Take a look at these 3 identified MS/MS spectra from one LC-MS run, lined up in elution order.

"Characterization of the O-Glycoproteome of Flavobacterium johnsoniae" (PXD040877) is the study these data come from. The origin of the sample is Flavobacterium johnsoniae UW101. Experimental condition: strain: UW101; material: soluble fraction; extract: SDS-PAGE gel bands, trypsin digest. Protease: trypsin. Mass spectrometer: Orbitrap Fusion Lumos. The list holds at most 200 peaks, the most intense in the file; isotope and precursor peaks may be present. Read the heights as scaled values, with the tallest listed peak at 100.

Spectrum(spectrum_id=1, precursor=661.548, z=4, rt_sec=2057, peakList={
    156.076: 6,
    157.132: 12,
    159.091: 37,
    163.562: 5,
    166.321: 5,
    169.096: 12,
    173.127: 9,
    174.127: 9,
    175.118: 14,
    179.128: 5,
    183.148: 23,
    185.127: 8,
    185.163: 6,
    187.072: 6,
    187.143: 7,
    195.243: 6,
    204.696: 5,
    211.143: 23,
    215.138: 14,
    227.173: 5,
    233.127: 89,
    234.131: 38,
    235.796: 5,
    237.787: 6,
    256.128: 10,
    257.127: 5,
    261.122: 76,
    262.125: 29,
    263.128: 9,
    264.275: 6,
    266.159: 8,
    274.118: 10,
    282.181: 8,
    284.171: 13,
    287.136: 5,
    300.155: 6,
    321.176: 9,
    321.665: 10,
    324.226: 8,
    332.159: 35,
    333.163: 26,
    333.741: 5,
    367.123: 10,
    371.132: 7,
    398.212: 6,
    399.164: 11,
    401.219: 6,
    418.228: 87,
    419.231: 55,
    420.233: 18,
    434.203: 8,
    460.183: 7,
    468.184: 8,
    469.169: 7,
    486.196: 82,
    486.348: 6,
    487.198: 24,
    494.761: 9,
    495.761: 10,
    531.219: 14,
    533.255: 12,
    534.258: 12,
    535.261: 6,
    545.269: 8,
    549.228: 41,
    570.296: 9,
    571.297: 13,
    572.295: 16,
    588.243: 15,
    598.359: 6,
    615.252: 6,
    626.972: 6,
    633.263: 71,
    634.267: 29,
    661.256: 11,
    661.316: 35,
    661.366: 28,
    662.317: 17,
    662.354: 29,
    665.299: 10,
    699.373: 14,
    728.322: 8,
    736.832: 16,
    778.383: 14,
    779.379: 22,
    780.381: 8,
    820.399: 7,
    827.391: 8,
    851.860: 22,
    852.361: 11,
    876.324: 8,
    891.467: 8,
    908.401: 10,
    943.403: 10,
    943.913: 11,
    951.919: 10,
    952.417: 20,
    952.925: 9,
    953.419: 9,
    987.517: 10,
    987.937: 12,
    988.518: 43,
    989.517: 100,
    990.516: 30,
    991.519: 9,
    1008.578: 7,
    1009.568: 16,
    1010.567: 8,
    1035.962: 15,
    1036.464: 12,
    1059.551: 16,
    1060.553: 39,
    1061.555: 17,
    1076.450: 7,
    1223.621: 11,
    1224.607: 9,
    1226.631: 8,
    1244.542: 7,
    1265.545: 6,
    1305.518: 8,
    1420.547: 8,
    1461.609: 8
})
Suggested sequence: IADSWPASIDDSSAREDWGWNHK, fairly high
Ions assigned:
| m/z | ion |
|---|---|
| 159.091 | immonium W |
| 851.860 | y(14)++ |
| 952.417 | y(16)++ isotope |
| 736.832 | y(12)++ |
| 1035.962 | y(18)++ |
| 284.171 | y(2) |
| 1036.464 | y(18)++ isotope |
| 157.132 | a(2) |
| 943.913 | y(16)-NH3++ isotope |
| 852.361 | y(14)++ isotope |
| 943.403 | y(16)-NH3++ |
| 951.919 | y(16)++ |
| 908.401 | y(15)++ |
| 953.419 | y(16)++ 3rd isotope |
| 952.925 | y(16)++ 2nd isotope |
| 827.391 | y(6) |
| 266.159 | y(2)-H2O |
| 728.322 | y(12)-NH3++ |
| 185.127 | b(2) |
| 398.212 | y(3) |
| 1265.545 | y(22)++ |
| 300.155 | b(3) |

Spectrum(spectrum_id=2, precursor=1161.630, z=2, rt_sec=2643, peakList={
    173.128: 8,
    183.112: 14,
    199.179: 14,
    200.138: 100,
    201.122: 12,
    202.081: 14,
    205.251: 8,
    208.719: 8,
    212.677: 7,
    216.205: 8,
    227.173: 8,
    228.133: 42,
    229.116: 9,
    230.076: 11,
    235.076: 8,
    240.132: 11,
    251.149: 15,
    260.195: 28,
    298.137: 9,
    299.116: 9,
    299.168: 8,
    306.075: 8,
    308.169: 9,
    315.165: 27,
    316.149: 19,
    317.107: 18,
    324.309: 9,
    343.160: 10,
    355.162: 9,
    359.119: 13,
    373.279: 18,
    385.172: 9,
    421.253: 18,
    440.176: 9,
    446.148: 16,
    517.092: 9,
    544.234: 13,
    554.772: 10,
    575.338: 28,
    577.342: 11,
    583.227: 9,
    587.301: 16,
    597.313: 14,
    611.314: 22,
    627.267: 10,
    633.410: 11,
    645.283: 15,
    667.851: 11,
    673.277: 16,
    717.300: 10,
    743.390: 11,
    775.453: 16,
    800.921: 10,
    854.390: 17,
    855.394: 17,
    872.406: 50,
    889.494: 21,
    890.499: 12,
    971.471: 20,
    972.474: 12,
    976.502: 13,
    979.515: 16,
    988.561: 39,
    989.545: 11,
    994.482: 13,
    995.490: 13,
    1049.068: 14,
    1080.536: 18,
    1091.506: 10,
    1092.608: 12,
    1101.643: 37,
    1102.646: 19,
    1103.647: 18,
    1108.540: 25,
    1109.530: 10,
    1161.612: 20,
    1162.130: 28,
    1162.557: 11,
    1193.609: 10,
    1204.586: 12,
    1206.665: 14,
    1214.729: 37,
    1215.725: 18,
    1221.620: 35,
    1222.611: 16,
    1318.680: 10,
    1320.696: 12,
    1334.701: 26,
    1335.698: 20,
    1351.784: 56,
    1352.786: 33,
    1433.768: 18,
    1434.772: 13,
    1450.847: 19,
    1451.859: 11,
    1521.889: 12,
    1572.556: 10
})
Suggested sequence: NISNDEKAVHLIVNSLSDLLK, high
Ions assigned:
| m/z | ion |
|---|---|
| 200.138 | a(2) |
| 1351.784 | y(12) |
| 872.406 | b(8) |
| 228.133 | b(2) |
| 988.561 | y(9) |
| 1101.643 | y(10) |
| 1214.729 | y(11) |
| 1221.620 | b(11) |
| 1352.786 | y(12) isotope |
| 575.338 | y(5) |
| 260.195 | y(2) |
| 315.165 | b(3) |
| 1334.701 | b(12) |
| 1108.540 | b(10) |
| 611.314 | b(11)++ |
| 889.494 | y(8) |
| 971.471 | b(9) |
| 1335.698 | b(12) isotope |
| 1102.646 | y(10) isotope |
| 316.149 | internal LSD |
| 1450.847 | y(13) |
| 317.107 | internal SND |
| 421.253 | internal AVHL |
| 1080.536 | a(10) |
| 1433.768 | b(13) |
| 373.279 | y(3) |
| 1103.647 | y(10) 2nd isotope |
| 1215.725 | y(11) isotope |
| 854.390 | b(8)-H2O |
| 855.394 | b(8)-H2O isotope |
| 446.148 | internal SNDE |
| 673.277 | b(6) |
| 775.453 | y(7) |
| 645.283 | a(6) |
| 251.149 | internal HL |
| 202.081 | internal SN |
| 183.112 | internal IS-H2O |
| 199.179 | internal LI-CO |
| 1434.772 | b(13) isotope |
| 359.119 | internal NDE |
| 544.234 | b(5) |
| 1204.586 | b(11)-NH3 |
| 972.474 | b(9) isotope |
| 890.499 | y(8) isotope |
| 201.122 | internal IS |
| 1521.889 | y(14) |
| 230.076 | internal ND |
| 667.851 | b(12)++ |
| 1451.859 | y(13) isotope |
| 554.772 | b(10)++ |
| 1091.506 | b(10)-NH3 |
| 308.169 | internal AVH |
| 229.116 | internal DL |
| 298.137 | b(3)-NH3 |
| 173.128 | internal IS-CO |
| 227.173 | internal LI |

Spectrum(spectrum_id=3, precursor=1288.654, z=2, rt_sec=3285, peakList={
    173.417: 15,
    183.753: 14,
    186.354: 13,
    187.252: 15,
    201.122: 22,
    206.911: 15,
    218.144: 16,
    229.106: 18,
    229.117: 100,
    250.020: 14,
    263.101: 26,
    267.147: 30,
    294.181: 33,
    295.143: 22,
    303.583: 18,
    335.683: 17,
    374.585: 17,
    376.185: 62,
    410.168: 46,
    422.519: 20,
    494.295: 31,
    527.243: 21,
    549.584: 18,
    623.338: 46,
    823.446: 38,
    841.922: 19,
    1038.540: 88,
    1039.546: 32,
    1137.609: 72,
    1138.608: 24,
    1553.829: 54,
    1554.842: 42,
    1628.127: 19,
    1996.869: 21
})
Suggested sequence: VEFFDGQSITTTIVSQSLESLFK, fairly high
Ions assigned:
| m/z | ion |
|---|---|
| 229.117 | b(2) |
| 1038.540 | y(9) |
| 1137.609 | y(10) |
| 376.185 | b(3) |
| 1553.829 | y(14) |
| 410.168 | internal FFD |
| 623.338 | y(5) |
| 1554.842 | y(14) isotope |
| 823.446 | y(7) |
| 294.181 | y(2) |
| 1039.546 | y(9) isotope |
| 494.295 | y(4) |
| 267.147 | internal FF-CO |
| 263.101 | internal FD |
| 1138.608 | y(10) isotope |
| 201.122 | a(2) |
| 295.143 | internal FF |